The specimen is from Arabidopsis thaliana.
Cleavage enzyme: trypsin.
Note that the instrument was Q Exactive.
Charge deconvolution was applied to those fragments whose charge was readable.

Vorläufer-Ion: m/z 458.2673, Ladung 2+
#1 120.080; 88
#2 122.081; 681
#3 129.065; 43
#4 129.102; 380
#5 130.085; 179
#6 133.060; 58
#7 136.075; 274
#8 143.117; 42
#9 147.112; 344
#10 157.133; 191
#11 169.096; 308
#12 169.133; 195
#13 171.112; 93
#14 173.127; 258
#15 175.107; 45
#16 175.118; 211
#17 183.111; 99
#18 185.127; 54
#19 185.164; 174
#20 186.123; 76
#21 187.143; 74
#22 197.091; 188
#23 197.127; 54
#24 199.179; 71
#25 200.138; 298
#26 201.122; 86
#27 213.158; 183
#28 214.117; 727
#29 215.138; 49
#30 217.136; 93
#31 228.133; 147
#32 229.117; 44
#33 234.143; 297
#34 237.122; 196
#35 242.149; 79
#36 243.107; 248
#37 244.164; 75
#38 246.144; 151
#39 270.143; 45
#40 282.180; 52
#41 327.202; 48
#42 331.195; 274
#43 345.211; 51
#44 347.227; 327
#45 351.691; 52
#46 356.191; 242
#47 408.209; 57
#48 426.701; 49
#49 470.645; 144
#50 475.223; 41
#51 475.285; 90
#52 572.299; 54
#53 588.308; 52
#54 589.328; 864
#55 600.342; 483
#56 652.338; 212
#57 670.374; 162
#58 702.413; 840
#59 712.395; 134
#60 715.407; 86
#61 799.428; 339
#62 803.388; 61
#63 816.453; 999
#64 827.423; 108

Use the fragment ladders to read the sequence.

The precursor sits at m/z 458.2673 with charge 2+, so the neutral mass is 914.520 Da.

Stepping through the y ions from the C-terminus, beginning from water plus a proton (19.018):
y1 147.112: +128.094 = K
y2 234.143: +87.031 = S
y3 347.227: +113.084 = L/I
y4 475.285: +128.058 = Q
y5 589.328: +114.043 = N
y6 702.413: +113.085 = L/I
y7 816.453: +114.040 = N
What remains between the final y ion and the whole peptide (MH+)? 99.07 = V

b-ion series, N-terminus onward, starting at 1.007 (a proton):
b2 214.117: +213.110 = a gap that fits G + R, or N + V (order open)
b3 327.202: +113.085 = L/I

Peptide match VNINQLSK; calc. mass 914.519 Da. The masses do not tell L from I, so that choice is not read from the ladders.

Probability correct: 99%
Identified fragments:
816.453  y7
589.328  y5
702.413  y6
214.117  b2
129.102  y1-H2O
147.112  y1
799.428  y7-NH3
347.227  y3
200.138  NI-CO internal
234.143  y2
173.127  LS-CO internal
243.107  NQ internal
356.191  INQ internal
197.091  b2-NH3
130.085  y1-NH3
228.133  NI internal
183.111  LS-H2O internal
475.285  y4
201.122  LS internal
242.149  QL internal
186.123  a2
572.299  y5-NH3
327.202  b3